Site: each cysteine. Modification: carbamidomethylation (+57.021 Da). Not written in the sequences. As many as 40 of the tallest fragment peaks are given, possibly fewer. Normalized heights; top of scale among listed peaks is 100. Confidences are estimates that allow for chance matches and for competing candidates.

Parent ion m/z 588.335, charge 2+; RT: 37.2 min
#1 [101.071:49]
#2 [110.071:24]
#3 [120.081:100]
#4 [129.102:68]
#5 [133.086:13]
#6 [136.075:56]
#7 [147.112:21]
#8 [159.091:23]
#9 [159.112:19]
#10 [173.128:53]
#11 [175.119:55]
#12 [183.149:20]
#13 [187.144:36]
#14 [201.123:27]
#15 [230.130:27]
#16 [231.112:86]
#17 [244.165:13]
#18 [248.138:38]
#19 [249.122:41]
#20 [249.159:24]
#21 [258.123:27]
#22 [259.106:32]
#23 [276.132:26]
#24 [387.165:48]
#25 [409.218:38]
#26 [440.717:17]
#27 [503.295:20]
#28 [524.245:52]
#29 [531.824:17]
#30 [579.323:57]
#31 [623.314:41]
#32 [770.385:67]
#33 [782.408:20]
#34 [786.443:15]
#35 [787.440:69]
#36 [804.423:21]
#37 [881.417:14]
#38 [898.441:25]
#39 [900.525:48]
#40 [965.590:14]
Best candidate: QFLGNLNTLR
Reliability: 65%
Observed mass: 1174.655 Da
Fragment annotation: a1 (101.07); Imm-F (120.08); y1 (175.12); a2 (248.14); b2-H2O (258.12); b2-NH3 (259.11); b2 (276.13); y4 (503.30); p-H2O++ (579.32); b7-NH3 (770.39); y7 (787.44); y8 (900.53)

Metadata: The specimen is from Arabidopsis thaliana. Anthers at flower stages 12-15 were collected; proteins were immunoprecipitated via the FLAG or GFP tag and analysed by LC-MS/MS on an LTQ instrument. Sample conditions: material: anthers; time: flower stage 12-15; genotype: wild type; extract: anti-FLAG immunoprecipitation. Proteins were proteolysed with trypsin. The fragmentation method was HCD, and the measurements were made on LTQ.